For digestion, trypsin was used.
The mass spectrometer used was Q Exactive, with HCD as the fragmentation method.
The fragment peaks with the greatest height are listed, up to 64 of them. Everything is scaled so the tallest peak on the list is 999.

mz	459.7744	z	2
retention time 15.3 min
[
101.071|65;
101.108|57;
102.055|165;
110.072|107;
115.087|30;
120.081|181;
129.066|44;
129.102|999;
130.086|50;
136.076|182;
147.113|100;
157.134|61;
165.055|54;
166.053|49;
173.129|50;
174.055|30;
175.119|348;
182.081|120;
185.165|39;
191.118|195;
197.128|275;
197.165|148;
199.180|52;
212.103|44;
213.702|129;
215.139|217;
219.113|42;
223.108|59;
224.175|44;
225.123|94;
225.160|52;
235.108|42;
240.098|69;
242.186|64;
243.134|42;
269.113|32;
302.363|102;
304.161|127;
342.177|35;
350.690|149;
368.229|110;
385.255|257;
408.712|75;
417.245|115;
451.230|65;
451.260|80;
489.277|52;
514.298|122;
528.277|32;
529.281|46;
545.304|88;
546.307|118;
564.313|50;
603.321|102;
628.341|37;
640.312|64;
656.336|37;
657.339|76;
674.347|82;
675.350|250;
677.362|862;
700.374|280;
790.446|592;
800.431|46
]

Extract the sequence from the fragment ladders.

Taking the precursor at m/z 459.7744 with its charge of 2+, we get a neutral mass of 917.534 Da.

y-ion series, C-terminus onward, starting at 19.018 (water plus a proton):
y1 175.119: +156.101 = R
y3 385.255: +210.136 = a gap (could be L/I + P, in either order)
y4 514.298: +129.043 = E
y5 677.362: +163.064 = Y
y6 790.446: +113.084 = L/I
Difference between MH+ and the last y ion: 128.10 = K

These singly charged ions give only part of the sequence: KLYE[210.136]R. L stands for leucine or isoleucine, which have the same mass.

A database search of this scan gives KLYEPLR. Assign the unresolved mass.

210.136: PL, 210.137 by calculation
Peptide mass: 917.533 Da (calculated).

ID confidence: secure
Annotation: 101.108 is a1 | 102.055 is immonium E | 136.076 is immonium Y | 175.119 is y1 | 224.175 is b2-H2O | 225.160 is b2-NH3 | 242.186 is b2 | 368.229 is y3-NH3 | 385.255 is y3 | 451.260 is p-NH3^2+ | 514.298 is y4 | 677.362 is y5 | 790.446 is y6